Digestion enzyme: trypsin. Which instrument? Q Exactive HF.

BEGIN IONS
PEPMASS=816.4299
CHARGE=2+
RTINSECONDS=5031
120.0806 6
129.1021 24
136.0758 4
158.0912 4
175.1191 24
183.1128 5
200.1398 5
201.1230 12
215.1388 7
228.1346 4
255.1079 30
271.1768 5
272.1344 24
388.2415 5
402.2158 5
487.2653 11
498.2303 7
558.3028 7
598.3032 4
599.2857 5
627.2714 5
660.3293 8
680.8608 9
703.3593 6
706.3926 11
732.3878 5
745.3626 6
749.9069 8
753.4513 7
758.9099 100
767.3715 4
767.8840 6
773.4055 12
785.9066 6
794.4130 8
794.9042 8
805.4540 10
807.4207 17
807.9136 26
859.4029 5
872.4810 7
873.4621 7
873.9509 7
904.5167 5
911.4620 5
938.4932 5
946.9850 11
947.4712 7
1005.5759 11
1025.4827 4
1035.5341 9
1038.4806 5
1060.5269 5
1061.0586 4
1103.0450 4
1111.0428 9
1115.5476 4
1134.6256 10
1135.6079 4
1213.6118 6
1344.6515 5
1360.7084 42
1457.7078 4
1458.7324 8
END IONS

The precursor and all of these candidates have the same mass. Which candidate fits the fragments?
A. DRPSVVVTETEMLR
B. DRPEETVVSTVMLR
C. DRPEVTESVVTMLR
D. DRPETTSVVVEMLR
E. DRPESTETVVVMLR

DRPEETVVSTVMLR, option B. b and y ions matched in the spectrum: 8 for A, 15 for B, 12 for C, 11 for D and 10 for E.

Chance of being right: 90%
What each peak is: 175.1191 y1; 706.3926 y6; 805.4540 y7; 904.5167 y8; 1005.5759 y9; 1134.6256 y10; 1360.7084 y12; 680.8608 y12++; 758.9099 y13++; 272.1344 b2; 498.2303 b4; 627.2714 b5; 1213.6118 b11; 1344.6515 b12; 1457.7078 b13; 158.0912 y1-NH3; 271.1768 y2-NH3; 402.2158 y3-NH3; 749.9069 y13-H2O++; 255.1079 b2-NH3; 598.3032 b11-H2O++; 807.4207 precursor-H2O++; 807.9136 precursor-NH3++; 183.1128 internal TV-H2O; 201.1230 internal TV